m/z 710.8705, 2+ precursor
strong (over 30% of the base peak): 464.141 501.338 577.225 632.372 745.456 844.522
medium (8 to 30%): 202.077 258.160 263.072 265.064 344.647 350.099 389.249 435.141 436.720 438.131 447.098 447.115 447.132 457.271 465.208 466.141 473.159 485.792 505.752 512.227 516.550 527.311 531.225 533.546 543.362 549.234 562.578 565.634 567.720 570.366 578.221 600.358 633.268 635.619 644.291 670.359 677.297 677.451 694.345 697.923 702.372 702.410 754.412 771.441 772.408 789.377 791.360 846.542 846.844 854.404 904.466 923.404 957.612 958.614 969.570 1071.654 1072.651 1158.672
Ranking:
- DM[Oxidation]SNIVLMLIQK (secure)
Mods: oxidation on M2; Matched intensity: 49%; Bond coverage: 7 of 11; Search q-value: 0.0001; Stretches of unproven order: D1-M2, L9-K12
Ion assignments:
263.072 → b2
350.099 → b3
447.115 → b4-NH3
464.141 → b4
501.338 → y4
549.234 → a5
577.225 → b5
632.372 → y5
702.372 → prec-NH3++
745.456 → y6
789.377 → b7
844.522 → y7
957.612 → y8
1071.654 → y9
1072.651 → y9 13C
1158.672 → y10

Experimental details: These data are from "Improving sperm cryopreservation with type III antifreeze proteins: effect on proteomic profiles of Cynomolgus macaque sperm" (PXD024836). Sample conditions: organism: Macaca fascicularis; material: sperm. The proteins were cleaved with trypsin. The peptides were measured on timsTOF Pro.